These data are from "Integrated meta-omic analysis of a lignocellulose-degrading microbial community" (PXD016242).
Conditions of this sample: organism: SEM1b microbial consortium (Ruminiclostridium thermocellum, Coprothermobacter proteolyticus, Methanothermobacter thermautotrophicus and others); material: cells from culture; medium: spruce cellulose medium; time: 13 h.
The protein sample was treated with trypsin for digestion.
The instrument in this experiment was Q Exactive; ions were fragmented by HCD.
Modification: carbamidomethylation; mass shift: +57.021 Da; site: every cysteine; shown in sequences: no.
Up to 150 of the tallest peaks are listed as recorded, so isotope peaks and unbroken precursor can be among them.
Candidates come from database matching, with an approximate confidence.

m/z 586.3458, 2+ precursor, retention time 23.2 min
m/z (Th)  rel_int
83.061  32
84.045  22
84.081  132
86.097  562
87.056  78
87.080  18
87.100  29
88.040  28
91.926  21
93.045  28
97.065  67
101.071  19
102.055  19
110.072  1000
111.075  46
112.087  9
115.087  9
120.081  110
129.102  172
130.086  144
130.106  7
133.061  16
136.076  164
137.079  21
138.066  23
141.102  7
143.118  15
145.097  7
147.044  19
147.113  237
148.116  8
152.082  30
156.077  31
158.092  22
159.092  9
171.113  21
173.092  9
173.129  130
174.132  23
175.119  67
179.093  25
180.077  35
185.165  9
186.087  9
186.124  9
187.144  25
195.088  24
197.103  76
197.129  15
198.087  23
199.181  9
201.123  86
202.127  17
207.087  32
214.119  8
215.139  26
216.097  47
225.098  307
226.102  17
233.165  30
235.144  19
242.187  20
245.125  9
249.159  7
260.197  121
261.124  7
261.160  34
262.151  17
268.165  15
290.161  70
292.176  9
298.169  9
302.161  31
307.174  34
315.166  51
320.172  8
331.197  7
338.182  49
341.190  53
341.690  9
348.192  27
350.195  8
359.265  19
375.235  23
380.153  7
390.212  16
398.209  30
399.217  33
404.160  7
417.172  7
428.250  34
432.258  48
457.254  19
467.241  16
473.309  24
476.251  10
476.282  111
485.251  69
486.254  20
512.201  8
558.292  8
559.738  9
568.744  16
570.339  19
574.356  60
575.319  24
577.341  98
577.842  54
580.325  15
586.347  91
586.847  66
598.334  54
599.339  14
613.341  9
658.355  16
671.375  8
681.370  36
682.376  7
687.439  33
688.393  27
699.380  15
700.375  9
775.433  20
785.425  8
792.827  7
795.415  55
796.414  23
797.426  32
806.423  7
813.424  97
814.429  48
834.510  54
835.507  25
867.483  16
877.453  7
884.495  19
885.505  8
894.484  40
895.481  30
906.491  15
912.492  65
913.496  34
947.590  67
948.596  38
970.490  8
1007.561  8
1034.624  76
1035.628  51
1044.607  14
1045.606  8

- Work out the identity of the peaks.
  - 147.113: y1+ +K
- 260.197: y2+ +I
- 359.265: y3+ +V
- 473.309: y4+ +N
- 574.356: y5+ +T
- 687.439: y6+ +I
- 834.510: y7+ +F
- 947.590: y8+ +L
- 1034.624: y9+ +S
- 225.098: b2+ +HS
- 338.182: b3+ +L
- 485.251: b4+ +F
- 598.334: b5+ +I
- 699.380: b6+ +T
- 350.195: b6++
- 813.424: b7+ +N
- 912.492: b8+ +V
- 129.102: y1-H2O+
- 130.086: y1-NH3+
- 242.187: y2-H2O+
- 207.087: b2-H2O+
- 320.172: b3-H2O+
- 467.241: b4-H2O+
- 580.325: b5-H2O+
- 681.370: b6-H2O+
- 341.190: b6-H2O++
- 795.415: b7-H2O+
- 398.209: b7-H2O++
- 894.484: b8-H2O+
- 1007.561: b9-H2O+
- 197.103: a2+
- 457.254: a4+
- 570.339: a5+
- 785.425: a7+
- 884.495: a8+
- 577.341: prec-H2O++
- 586.347: prec++
- 173.129: internal SL-CO
- 186.124: internal NV-CO
- 187.144: internal IT-CO
- 197.129: internal IT-H2O
- 198.087: internal TN-H2O
- 201.123: internal SL
- 214.119: internal NV
- 215.139: internal IT
- 216.097: internal TN
- 233.165: internal LF-CO
- 261.160: internal LF
- 315.166: internal TNV
- 348.192: internal SLF
- 428.250: internal ITNV
- 476.251: internal FITN
- 84.081: imm K-NH3
- 86.097: imm L/I
- 87.056: imm N
- 110.072: imm H
- 120.081: imm F
- 87.100: imm L/I isotope
- 111.075: imm H isotope
- 130.106: y1-H2O+ isotope
- 148.116: y1+ isotope
- 174.132: internal SL-CO isotope
- 202.127: internal SL isotope
- 226.102: b2+ isotope
- 341.690: b6-H2O++ isotope
- 486.254: b4+ isotope
- 577.842: prec-H2O++ isotope
- 586.847: prec++ isotope
- 599.339: b5+ isotope
- 682.376: b6-H2O+ isotope
- 796.414: b7-H2O+ isotope
- 814.429: b7+ isotope
- 835.507: y7+ isotope
- 885.505: a8+ isotope
- 895.481: b8-H2O+ isotope
- 913.496: b8+ isotope
- 948.596: y8+ isotope
- 1035.628: y9+ isotope

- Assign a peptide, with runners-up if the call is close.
  #1 HSLFITNVIK 0.99

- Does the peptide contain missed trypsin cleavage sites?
  Count: 0.

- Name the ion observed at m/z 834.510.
  Assignment for m/z 834.510: y7+, i.e. the last 7 residues (FITNVIK), charge 1+.

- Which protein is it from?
  Type-4 uracil-DNA glycosylase (COPRO5265_0734, B5Y8I5, Coprothermobacter proteolyticus), residues 77 to 86.